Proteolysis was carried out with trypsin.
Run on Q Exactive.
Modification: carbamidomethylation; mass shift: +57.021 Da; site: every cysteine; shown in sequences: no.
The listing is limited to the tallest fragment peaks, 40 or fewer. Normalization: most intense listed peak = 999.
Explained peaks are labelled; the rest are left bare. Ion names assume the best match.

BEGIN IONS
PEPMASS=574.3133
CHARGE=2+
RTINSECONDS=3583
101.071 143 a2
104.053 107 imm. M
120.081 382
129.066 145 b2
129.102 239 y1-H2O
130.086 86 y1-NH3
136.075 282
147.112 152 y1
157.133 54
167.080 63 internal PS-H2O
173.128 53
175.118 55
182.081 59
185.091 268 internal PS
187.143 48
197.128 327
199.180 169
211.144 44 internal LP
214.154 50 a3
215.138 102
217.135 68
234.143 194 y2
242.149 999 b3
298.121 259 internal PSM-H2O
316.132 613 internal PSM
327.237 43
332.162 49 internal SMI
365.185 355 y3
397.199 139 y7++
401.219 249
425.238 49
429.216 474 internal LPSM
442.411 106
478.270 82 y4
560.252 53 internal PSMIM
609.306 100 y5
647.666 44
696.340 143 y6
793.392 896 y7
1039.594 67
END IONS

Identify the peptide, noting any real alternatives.
GALLPSMIMSK
Conf.: firm, 99%

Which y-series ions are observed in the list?
y1, y2, y3, y4, y5, y6 and y7.

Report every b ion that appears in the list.
b2 and b3.